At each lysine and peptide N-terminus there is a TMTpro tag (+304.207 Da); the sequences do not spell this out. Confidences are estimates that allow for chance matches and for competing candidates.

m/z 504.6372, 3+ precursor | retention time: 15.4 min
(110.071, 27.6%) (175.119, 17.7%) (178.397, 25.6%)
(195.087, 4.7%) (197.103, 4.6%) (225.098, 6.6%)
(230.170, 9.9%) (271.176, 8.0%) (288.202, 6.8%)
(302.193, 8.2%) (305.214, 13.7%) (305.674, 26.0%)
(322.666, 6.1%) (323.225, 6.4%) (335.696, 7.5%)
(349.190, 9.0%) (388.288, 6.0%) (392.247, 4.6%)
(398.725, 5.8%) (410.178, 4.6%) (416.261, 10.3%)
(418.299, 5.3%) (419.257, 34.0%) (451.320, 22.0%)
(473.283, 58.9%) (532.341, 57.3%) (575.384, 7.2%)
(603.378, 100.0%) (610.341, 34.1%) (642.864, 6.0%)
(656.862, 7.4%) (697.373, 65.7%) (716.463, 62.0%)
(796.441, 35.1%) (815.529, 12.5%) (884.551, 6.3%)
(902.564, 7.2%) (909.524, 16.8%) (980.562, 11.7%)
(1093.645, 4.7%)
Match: NLALVSHGGAIR (prob. 0.99)
Monoisotopic mass: 1510.8905 Da; Matched intensity: 85%; Cleavages seen: 10 of 11; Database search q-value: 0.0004; Protein match: Broad-specificity phosphatase YOR283W (YOR283W, Q12040); Residues: 160-171; Neutral mass: 1510.890 Da
Peak assignments:
b3 603.378
y7 697.373
b4 716.463
y5 473.283
b2 532.341
y8 796.441
y6 610.341
b1 419.257
imm H 110.071
y6++ 305.674
y1 175.119
y9 909.524
intact tag 305.214
b5 815.529
y10 980.562
y4 416.261
y7++ 349.190
y2-NH3 271.176
b6 902.564
a3 575.384
y2 288.202
int(SH) 225.098
b6-H2O 884.551
y8++ 398.725
y11 1093.645
int(HG) 195.087
int(SH-CO) 197.103

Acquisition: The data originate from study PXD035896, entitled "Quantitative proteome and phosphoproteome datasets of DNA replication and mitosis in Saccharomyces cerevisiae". Source species: Saccharomyces cerevisiae. Sample conditions: strain: W303; material: cells; genotype: wild type; medium: YEPD (yeast extract, peptone, glucose); method: TMT isobaric labelling. Proteolytic enzyme: trypsin. Dissociation method: HCD.